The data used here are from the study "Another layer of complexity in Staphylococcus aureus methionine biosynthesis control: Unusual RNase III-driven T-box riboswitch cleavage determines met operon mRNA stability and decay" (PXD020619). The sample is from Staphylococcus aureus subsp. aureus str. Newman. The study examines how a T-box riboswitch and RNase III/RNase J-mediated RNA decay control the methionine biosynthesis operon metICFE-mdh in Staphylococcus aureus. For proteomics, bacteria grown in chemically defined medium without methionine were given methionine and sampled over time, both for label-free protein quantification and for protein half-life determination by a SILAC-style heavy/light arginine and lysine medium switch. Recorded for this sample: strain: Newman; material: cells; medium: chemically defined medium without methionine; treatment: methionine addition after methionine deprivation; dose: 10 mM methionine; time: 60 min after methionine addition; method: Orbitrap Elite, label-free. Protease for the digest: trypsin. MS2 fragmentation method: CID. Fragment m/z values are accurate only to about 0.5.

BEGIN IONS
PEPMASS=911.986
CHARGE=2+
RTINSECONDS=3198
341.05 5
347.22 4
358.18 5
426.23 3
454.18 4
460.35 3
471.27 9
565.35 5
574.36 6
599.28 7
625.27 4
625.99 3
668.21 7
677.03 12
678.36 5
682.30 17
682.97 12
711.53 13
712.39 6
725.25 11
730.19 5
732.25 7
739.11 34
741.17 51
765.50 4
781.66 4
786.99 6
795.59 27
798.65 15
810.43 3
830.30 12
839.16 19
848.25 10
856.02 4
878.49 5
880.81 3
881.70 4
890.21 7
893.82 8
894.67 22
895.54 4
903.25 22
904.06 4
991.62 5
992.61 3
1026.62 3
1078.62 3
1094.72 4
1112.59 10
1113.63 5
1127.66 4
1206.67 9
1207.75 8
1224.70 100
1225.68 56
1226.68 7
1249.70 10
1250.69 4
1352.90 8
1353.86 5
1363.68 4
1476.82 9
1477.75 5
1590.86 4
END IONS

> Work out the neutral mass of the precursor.
1821.957 Da, where the mass equals 2 times (m/z − 1.00728).

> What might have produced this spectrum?
LNDGAKPTDTVHNILSK (near certain, 99%)

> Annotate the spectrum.
347.22 = y3 | 454.18 = b5-NH3 | 460.35 = y4 | 471.27 = b5 | 574.36 = y5 | 599.28 = b6 | 677.03 = y12(2+) | 678.36 = b7-H2O | 682.30 = b13(2+) | 711.53 = y6 | 712.39 = y6 iso1 | 739.11 = b14(2+) | 741.17 = y14(2+) | 795.59 = b15(2+) | 798.65 = y15(2+) | 810.43 = y7 | 839.16 = b16(2+) | 903.25 = parent-H2O(2+) | 1026.62 = y9 | 1094.72 = b11-H2O | 1112.59 = b11 | 1113.63 = b11 iso1 | 1127.66 = y10 | 1206.67 = y11-H2O | 1207.75 = y11-H2O iso1 | 1224.70 = y11 | 1225.68 = y11 iso1 | 1249.70 = b12 | 1250.69 = b12 iso1 | 1352.90 = y12 | 1353.86 = y12 iso1 | 1363.68 = b13 | 1476.82 = b14 | 1477.75 = b14 iso1

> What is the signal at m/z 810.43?
The identity of the m/z 810.43 peak is y7: the last 7 residues (VHNILSK), charge 1+.